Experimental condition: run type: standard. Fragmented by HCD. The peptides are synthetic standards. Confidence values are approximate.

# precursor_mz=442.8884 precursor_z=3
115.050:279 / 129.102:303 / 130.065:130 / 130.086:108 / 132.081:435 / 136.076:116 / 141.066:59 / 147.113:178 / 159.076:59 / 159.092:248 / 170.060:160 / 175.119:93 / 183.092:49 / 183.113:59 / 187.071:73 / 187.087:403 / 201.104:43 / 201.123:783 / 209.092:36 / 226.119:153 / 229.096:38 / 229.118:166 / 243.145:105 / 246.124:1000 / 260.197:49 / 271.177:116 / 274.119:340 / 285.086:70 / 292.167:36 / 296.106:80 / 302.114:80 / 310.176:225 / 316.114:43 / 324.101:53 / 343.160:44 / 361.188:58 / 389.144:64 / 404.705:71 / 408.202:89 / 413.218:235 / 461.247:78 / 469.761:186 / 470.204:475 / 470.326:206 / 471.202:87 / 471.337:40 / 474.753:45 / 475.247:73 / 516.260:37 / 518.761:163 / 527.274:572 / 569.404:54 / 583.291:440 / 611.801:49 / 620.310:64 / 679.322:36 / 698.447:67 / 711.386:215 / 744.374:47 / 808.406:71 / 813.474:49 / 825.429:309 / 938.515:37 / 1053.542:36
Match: SWDLNKIC[Carbamidomethyl]YK, 99%
Mods: carbamidomethylation on C8
Error: -0.3 ppm
Share of listed intensity explained: 69%
Bond coverage: 9 of 9
Peak identities: a2 = 246.124; int. DL-CO = 201.123; y8++ = 527.274; y3 = 470.204; y4 = 583.291; b2 = 274.119; y6 = 825.429; y1-H2O = 129.102; immonium W = 159.092; y6++ = 413.218; y2 = 310.176; y5 = 711.386; y7++ = 469.761; y1 = 147.113; int. DL = 229.118; y8-NH3++ = 518.761; immonium Y = 136.076; y1-NH3 = 130.086; int. NK = 243.145; int. C[Carbamidomethyl]Y-CO = 296.106; int. WD = 302.114; y7-NH3++ = 461.247; y6-NH3 = 808.406; y6-NH3++ = 404.705; y9++ = 620.310; b3 = 389.144; int. C[Carbamidomethyl]Y = 324.101; y9-NH3++ = 611.801; b6 = 744.374; int. DLN = 343.160; y7 = 938.515; int. NKIC[Carbamidomethyl] = 516.260; y2-H2O = 292.167; y8 = 1053.542